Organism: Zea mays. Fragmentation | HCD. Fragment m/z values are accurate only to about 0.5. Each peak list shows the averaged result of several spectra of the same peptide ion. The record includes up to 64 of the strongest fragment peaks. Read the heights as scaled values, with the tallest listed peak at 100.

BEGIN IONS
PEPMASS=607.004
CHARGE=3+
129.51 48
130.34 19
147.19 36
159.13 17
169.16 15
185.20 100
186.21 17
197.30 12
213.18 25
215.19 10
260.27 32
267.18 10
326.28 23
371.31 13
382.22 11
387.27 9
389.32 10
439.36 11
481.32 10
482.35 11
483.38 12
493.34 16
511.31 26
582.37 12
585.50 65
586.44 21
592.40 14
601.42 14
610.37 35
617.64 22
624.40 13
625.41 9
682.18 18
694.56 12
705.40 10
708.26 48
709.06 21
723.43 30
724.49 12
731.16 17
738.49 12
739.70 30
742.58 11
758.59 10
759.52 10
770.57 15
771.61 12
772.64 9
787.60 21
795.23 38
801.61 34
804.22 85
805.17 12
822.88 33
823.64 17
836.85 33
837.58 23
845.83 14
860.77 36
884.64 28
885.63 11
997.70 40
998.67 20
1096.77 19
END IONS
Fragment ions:
| m/z | ion |
|---|---|
| 147.19 | y1 +K |
| 260.27 | y2 +I |
| 389.32 | y3 +E |
| 585.50 | y5 +PV |
| 770.57 | y7 +GK |
| 884.64 | y8 +N |
| 997.70 | y9 +I |
| 1096.77 | y10 +V |
| 617.64 | y11++ +H |
| 682.18 | y12++ +E |
| 739.70 | y13++ +D |
| 804.22 | y14++ +E |
| 860.77 | y15++ +I |
| 213.18 | b2 +VI |
| 723.43 | b6 |
| 836.85 | b15++ |
| 371.31 | y3-H2O |
| 705.40 | b6-H2O |
| 185.20 | a2 |
| 601.42 | prec-H2O+++ |
| 724.49 | b6 iso1 |
| 885.63 | y8 iso1 |
| 998.67 | y9 iso1 |
Proposed peptides: {"VIEDEHVINGKPVEIK": "secure"}
Matched intensity: 49%